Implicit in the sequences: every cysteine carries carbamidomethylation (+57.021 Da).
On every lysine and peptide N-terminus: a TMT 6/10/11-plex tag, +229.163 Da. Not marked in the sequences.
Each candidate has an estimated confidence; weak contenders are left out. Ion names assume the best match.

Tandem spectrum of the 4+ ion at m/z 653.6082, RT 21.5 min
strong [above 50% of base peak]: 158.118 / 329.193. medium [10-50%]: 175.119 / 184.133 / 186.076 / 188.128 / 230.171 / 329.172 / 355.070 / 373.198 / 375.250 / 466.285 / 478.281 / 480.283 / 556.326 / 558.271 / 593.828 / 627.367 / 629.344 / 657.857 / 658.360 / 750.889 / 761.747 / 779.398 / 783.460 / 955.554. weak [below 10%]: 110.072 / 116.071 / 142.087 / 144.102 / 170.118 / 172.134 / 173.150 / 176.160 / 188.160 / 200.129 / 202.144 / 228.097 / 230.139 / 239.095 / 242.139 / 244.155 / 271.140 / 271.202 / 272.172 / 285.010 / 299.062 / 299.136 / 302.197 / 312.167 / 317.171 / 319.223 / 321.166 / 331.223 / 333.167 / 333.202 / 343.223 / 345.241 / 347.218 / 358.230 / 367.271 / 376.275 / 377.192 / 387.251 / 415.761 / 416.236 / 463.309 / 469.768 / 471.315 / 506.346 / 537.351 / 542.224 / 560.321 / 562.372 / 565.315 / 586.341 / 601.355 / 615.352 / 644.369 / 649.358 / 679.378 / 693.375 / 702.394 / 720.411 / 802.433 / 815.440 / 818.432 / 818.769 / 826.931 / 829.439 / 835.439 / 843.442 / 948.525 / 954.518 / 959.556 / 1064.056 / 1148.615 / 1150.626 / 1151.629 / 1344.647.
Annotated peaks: y1 +R 175.119; y2 +P 272.172; y3 +G 329.193; y7 955.554; y7²⁺ 478.281; y9²⁺ +GV 556.326; y11²⁺ +AD 649.358; y16²⁺ 826.931; b2 +GE 416.236; b3²⁺ +K 387.251; b4²⁺ +G 415.761; b5 +E 959.556; b5²⁺ 480.283; b7²⁺ +P[Oxidation]G 565.315; b8²⁺ +G 593.828; b9²⁺ +A 629.344; b10²⁺ +G 657.857; b11²⁺ +A 693.375; b12²⁺ +D 750.889; b13²⁺ +G 779.398; b18³⁺ 761.747; y3-NH3 312.167; y7-NH3²⁺ 469.768; P[Oxidation]GG internal 228.097; P[Oxidation]GGA internal 299.136; PGKD internal 627.367; whole tag 230.171; b10²⁺ iso1 658.360
Interpretation: GEKGEP[Oxidation]GGAGADGVPGKDGPR (0.75)
Precursor neutral mass: 2610.404 Da

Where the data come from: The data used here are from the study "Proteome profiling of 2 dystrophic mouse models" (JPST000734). Sampled organism(s): Mus musculus. Conditions of this sample: strain: C57BL/6 background; material: tibialis anterior muscle; health: mixed: healthy and Duchenne muscular dystrophy models; multiplexed genotypes: wild type, mdx, mdx52 (3 mice each); fraction: IEF fraction 42. Digested with trypsin. Data were collected with HCD fragmentation on Q Exactive.